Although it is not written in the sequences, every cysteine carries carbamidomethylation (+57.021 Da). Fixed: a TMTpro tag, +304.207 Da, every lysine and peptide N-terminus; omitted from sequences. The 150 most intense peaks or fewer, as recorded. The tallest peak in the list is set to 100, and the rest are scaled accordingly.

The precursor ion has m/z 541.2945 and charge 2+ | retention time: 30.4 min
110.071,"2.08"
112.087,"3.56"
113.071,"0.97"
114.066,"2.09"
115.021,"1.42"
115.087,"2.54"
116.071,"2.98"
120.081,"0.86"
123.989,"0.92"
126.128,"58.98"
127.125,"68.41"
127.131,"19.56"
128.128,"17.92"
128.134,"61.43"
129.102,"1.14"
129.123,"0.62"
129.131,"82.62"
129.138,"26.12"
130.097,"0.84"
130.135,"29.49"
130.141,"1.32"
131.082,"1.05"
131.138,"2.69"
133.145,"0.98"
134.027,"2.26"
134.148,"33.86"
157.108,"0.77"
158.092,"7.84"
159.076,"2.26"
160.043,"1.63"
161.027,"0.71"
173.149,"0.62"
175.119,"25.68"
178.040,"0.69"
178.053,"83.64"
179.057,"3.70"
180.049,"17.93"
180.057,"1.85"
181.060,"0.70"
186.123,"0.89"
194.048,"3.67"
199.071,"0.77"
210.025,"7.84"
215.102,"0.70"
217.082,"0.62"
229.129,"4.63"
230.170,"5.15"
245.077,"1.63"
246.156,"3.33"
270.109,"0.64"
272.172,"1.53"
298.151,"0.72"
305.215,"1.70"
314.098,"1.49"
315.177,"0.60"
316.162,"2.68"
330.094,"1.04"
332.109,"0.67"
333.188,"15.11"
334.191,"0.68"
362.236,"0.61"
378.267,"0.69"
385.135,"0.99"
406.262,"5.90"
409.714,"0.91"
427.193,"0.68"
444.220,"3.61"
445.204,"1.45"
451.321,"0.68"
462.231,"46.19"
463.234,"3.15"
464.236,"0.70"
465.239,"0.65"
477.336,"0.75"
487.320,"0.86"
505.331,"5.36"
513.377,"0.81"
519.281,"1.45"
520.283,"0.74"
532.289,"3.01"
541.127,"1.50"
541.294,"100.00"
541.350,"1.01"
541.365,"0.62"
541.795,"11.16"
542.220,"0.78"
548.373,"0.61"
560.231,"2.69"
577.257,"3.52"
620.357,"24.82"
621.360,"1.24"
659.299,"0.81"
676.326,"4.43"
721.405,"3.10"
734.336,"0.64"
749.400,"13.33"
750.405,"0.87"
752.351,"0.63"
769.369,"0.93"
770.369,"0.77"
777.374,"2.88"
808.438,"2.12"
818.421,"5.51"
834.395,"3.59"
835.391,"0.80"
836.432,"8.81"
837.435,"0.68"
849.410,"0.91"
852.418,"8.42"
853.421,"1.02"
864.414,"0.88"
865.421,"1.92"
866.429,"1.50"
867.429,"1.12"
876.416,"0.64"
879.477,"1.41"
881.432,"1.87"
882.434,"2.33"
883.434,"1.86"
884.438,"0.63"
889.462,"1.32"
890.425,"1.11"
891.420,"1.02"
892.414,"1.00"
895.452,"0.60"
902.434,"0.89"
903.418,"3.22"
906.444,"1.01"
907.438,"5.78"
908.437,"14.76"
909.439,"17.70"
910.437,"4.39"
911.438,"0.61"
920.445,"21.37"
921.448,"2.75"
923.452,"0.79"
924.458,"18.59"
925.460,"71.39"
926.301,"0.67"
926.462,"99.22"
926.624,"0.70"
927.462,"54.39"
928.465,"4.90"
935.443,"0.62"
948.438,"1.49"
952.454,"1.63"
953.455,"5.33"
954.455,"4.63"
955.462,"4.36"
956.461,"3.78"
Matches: {"TVDESAR": "99%"}
Monoisotopic mass: 1080.5736 Da
Precursor mass error: +0.8 ppm
Protein: Protein PALS2 (Pals2, Q9JLB0)
Location: 502-508
Protein's organism: Mus musculus
Neutral mass: 1080.574 Da
Residues whose order the peaks leave open: none
What each peak is: 112.087: immonium R-NH3, 126.128: reporter ion, 127.125: reporter ion, 127.131: reporter ion, 128.128: reporter ion, 128.134: reporter ion, 129.131: reporter ion, 129.138: reporter ion, 130.135: reporter ion, 130.141: reporter ion, 131.138: reporter ion, 133.145: reporter ion, 134.148: reporter ion, 157.108: y1-H2O, 158.092: y1-NH3, 175.119: y1, 229.129: y2-NH3, 246.156: y2, 305.215: whole tag, 314.098: int(DES-H2O), 315.177: y3-H2O, 316.162: y3-NH3, 332.109: int(DES), 333.188: y3, 334.191: y3 iso1, 378.267: a1, 406.262: b1, 444.220: y4-H2O, 445.204: y4-NH3, 462.231: y4, 463.234: y4 iso1, 464.236: y4 iso2, 477.336: a2, 487.320: b2-H2O, 505.331: b2, 532.289: prec-H2O++, 541.294: prec++, 541.795: prec++ iso1, 560.231: y5-NH3, 577.257: y5, 620.357: b3, 621.360: b3 iso1, 659.299: y6-NH3, 676.326: y6, 721.405: a4, 749.400: b4, 750.405: b4 iso1, 808.438: a5, 818.421: b5-H2O, 836.432: b5, 837.435: b5 iso1, 889.462: b6-H2O

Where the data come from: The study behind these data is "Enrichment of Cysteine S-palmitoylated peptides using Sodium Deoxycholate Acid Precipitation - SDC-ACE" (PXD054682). Organisms in this study: Acyrthosiphon pisum and Mus musculus. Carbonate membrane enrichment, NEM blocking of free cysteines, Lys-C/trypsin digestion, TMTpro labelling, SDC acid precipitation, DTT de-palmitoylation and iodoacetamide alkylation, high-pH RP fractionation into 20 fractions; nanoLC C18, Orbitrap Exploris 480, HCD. The sample: material: tissue membrane protein fraction (pooled TMT mix of six tissues); tmt channels: kidney, heart, brain, liver, brown adipose tissue, white adipose tissue (2 replicates each), tissue mixture; extract: SDC-ACE enriched de-palmitoylated peptides; method: TMTpro labelling, high pH RP fractionation, Orbitrap Exploris 480, HCD; fraction: high pH fraction 04. The enzyme used for digestion was trypsin. Fragmentation method: HCD.